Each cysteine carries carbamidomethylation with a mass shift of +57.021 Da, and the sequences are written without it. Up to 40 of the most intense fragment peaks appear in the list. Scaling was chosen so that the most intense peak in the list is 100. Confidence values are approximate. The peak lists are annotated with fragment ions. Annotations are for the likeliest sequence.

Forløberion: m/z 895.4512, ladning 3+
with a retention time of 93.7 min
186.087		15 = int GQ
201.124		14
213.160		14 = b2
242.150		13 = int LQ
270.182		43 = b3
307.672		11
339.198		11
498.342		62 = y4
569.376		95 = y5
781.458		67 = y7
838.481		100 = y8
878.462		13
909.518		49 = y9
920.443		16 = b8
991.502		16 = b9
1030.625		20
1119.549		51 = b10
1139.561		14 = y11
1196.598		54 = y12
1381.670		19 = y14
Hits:
* LVGLQMYDAQIAGQGDDAGPDAPLIR, probability 99%
Mods: none
Formula: C116H186N32O39S
Theoretical neutral mass: 2683.3276 Da
Error: +1.6 ppm
Share of listed intensity explained: 90%
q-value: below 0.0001
Precursor neutral mass: 2683.332 Da
Order not fixed by the main ion series: L1-V2, L4-D8, I11-A12, G13-Q14, P20-D21, P23-R26

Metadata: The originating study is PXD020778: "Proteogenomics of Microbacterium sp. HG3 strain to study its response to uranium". Material from Microbacterium sp. was analysed. Experimental condition: strain: HG3. Protease used: trypsin. Data were collected on Q Exactive HF.